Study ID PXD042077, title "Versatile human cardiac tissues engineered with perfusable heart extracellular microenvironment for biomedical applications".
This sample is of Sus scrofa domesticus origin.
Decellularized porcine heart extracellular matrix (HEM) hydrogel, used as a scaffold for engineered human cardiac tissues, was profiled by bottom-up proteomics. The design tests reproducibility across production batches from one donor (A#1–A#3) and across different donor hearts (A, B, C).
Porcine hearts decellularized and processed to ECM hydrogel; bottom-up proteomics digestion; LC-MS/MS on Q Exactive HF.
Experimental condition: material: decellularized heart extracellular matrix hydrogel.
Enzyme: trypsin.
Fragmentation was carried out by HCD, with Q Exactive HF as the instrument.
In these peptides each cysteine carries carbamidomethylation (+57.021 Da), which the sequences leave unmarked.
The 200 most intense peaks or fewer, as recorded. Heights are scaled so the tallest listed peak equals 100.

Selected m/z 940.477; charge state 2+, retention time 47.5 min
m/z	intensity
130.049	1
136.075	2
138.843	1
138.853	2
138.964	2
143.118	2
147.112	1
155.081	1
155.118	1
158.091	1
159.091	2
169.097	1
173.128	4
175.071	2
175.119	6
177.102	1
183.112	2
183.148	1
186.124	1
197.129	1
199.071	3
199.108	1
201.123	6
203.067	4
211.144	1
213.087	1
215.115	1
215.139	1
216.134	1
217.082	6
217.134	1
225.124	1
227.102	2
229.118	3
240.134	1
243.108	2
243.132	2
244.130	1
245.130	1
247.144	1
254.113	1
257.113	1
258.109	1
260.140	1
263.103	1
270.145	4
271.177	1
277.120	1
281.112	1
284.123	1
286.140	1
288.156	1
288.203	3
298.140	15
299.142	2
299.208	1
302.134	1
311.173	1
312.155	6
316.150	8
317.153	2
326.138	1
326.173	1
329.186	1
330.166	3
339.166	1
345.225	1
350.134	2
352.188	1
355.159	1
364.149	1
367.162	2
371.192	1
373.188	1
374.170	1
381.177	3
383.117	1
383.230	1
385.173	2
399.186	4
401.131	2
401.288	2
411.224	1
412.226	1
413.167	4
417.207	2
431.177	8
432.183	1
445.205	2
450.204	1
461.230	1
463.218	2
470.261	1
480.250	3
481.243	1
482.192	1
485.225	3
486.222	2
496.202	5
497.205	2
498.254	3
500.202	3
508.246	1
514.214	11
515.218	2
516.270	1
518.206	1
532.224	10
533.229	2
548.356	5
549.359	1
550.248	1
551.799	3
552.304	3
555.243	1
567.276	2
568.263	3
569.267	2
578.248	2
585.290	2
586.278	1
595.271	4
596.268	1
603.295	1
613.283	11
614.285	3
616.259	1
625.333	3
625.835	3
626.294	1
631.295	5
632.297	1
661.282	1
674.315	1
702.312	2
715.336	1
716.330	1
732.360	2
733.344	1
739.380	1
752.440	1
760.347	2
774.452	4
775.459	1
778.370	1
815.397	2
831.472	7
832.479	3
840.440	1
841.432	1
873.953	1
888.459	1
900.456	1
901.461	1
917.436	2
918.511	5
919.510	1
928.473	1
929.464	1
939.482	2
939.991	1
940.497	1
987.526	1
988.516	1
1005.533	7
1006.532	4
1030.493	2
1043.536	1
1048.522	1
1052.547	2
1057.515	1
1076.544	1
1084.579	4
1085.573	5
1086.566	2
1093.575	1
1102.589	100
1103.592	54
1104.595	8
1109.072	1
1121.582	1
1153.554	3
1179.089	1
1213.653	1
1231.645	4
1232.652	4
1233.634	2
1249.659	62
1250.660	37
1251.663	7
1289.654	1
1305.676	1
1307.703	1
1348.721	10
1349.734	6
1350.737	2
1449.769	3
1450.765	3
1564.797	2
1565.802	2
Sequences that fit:
* DSLDTVFPSSGPEFILR - 99%
Modifications: none; Formula: C85H130N20O28; Calculated monoisotopic mass: 1878.9363 Da; Matched intensity: 75%; Bonds covered: 14 of 16; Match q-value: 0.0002; Observed mass: 1878.939 Da
Annotation:
- y10, 1102.589
- y11, 1249.659
- y10 M+1, 1103.592
- y11 M+1, 1250.660
- b3-H2O, 298.140
- b5-H2O, 514.214
- b6-H2O, 613.283
- b5, 532.224
- y12, 1348.721
- b3, 316.150
- b4, 431.177
- y10 M+2, 1104.595
- y7, 831.472
- y11 M+2, 1251.663
- y9, 1005.533
- internal-SL, 201.123
- y1, 175.119
- y12 M+1, 1349.734
- internal-DT, 217.082
- internal-LDT-H2O, 312.155
- y10-NH3, 1085.573
- y8, 918.511
- y4, 548.356
- b6, 631.295
- b2, 203.067
- y9 M+1, 1006.532
- internal-SL-CO, 173.128
- y10-H2O, 1084.579
- y6, 774.452
- y11-H2O M+1, 1232.652
- b4-H2O, 413.167
- y11-H2O, 1231.645
- y13, 1449.769
- internal-LDT, 330.166
- y10(2+) M+1, 552.304
- y7 M+1, 832.479
- y2, 288.203
- b6-H2O M+1, 614.285
- y10(2+), 551.799
- internal-DT-H2O, 199.071
- y11(2+), 625.333
- internal-LD, 229.118
- y13 M+1, 1450.765
- y11(2+) M+1, 625.835
- b5-H2O M+1, 515.218
- b5 M+1, 533.229
- internal-SL-H2O, 183.112
- y14, 1564.797
- y3, 401.288
- a2, 175.071
- b3 M+1, 317.153
- b7-H2O, 760.347
- y12 M+2, 1350.737
- y14 M+1, 1565.802
- b3-H2O M+1, 299.142
- internal-PE, 227.102
- internal-DTVF, 463.218
- internal-FP-CO, 217.134
- y4 M+1, 549.359
- y6 M+1, 775.459
- a6, 603.295
- b6 M+1, 632.297
- y9-H2O, 987.526
- y16-H2O(2+), 873.953
- internal-GPE, 284.123
- internal-PSSGPE, 555.243
- internal-PEF, 374.170
- internal-PE-CO, 199.108
- internal-FP, 245.130
- internal-EF, 277.120
- y9-NH3, 988.516
- a3, 288.156
- y1-NH3, 158.091
- internal-VF, 247.144
- internal-GP, 155.081
- y8 M+1, 919.510
- b4 M+1, 432.183
- b7, 778.370
- y2-NH3, 271.177